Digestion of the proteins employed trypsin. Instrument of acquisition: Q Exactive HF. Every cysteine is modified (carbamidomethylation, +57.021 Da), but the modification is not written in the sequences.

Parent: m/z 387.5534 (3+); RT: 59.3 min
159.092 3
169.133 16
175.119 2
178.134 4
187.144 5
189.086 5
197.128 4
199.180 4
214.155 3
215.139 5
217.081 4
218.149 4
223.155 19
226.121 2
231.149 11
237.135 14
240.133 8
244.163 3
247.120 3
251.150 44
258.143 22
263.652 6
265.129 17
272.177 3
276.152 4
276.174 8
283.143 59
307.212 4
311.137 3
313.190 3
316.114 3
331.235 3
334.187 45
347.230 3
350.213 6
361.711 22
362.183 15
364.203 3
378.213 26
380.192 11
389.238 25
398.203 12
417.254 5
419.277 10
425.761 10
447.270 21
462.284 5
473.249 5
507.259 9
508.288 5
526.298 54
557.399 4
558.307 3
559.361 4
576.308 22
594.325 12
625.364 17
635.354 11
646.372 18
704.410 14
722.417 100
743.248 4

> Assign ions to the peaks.
276.152 = y2 | 389.238 = y3 | 526.298 = y4 | 263.652 = y4++ | 625.364 = y5 | 313.190 = y5++ | 722.417 = y6 | 361.711 = y6++ | 425.761 = y7++ | 311.137 = b2 | 635.354 = b5 | 258.143 = y2-H2O | 508.288 = y4-H2O | 704.410 = y6-H2O | 283.143 = a2 | 169.133 = int. PV-CO | 197.128 = int. PV | 223.155 = int. HL-CO | 237.135 = int. VH | 251.150 = int. HL | 334.187 = int. PVH | 362.183 = int. HLE-H2O | 380.192 = int. HLE | 447.270 = int. PVHL | 462.284 = int. KPVH | 576.308 = int. PVHLE

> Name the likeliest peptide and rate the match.
- YFKPVHLEK (99%)

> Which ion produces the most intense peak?
The peak at m/z 722.417 comes from y6, that is, the last 6 residues (PVHLEK), charge 1+.

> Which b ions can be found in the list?
b2 and b5.

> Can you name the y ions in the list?
y2, y3, y4, y5, y6 and y7.

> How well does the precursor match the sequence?
The calculated value is m/z 387.5536, and the resulting error is -0.5 ppm.